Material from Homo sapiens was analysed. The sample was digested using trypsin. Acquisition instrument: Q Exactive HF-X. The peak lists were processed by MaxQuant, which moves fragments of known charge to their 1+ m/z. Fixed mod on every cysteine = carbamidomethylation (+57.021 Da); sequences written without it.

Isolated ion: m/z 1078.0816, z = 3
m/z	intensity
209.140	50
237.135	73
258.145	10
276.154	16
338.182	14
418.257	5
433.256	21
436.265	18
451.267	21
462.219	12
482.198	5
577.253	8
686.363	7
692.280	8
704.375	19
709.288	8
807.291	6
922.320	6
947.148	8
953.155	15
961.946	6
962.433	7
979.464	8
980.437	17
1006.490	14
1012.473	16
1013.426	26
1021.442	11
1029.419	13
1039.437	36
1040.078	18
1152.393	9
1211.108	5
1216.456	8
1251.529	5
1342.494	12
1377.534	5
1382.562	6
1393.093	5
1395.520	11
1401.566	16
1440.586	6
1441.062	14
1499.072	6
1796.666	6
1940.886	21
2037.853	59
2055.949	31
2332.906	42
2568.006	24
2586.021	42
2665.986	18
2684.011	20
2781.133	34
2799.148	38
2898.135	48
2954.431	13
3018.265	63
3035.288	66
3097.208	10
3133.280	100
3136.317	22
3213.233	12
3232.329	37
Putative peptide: HVTLPSS(ph)PRSNT(ph)PMGDKDDDDDDDADEK
P(correct): 65%
Alternatives: HVTLPSS(ph)PRS(ph)NTPMGDKDDDDDDDADEK - 15%; HVTLPS(ph)SPRSNT(ph)PMGDKDDDDDDDADEK - 5%
The site of the modification is ambiguous.
From protein: E3 ubiquitin-protein ligase UBR4 (UBR4, Q5T4S7)
Organism: Homo sapiens
Observed mass: 3231.223 Da
Peaks accounted for (best match): 276.154 = y2 +EK, 462.219 = y4 +AD, 577.253 = y5 +D, 692.280 = y6 +D, 807.291 = y7 +D, 922.320 = y8 +D, 1152.393 = y10 +DD, 1395.520 = y12 +KD, 237.135 = b2 +HV, 338.182 = b3 +T, 451.267 = b4 +L, 258.145 = y2-H2O, 2332.906 = y21-H3PO4, 2684.011 = y24-H3PO4, 1342.494 = y24-H3PO4++, 2898.135 = y26-H3PO4, 1499.072 = y27-H3PO4++, 433.256 = b4-H2O, 704.375 = b7-H3PO4, 209.140 = a2